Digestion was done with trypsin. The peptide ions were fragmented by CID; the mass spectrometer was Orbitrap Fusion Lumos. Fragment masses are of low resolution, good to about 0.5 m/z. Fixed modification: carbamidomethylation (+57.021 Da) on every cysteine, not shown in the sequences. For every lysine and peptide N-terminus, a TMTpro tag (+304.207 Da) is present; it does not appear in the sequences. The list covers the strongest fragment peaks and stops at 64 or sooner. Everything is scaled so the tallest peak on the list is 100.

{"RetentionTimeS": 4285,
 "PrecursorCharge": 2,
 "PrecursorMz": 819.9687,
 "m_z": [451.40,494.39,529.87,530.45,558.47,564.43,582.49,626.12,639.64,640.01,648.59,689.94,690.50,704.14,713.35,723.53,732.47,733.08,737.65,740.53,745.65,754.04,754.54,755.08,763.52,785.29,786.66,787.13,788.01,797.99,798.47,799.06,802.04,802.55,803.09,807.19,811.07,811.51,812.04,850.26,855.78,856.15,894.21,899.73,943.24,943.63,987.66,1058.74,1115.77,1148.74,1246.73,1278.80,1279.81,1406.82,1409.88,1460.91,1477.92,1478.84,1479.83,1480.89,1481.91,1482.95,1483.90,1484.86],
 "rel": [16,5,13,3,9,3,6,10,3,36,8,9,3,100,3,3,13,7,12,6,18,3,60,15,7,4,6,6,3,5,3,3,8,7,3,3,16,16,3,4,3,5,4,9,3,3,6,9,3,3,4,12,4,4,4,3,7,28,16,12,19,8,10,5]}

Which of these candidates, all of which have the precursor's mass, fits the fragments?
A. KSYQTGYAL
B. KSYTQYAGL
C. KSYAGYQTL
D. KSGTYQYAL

Option C.

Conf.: highly likely, 95%
Matched peaks: 529.87 -> b4++; 558.47 -> b5++; 564.43 -> y5-NH3; 640.01 -> b6++; 704.14 -> b7++; 737.65 -> b1; 754.54 -> b8++; 798.47 -> y7-NH3; 811.07 -> p-H2O++; 987.66 -> b3; 1058.74 -> b4; 1115.77 -> b5; 1278.80 -> b6; 1279.81 -> b6 iso1; 1406.82 -> b7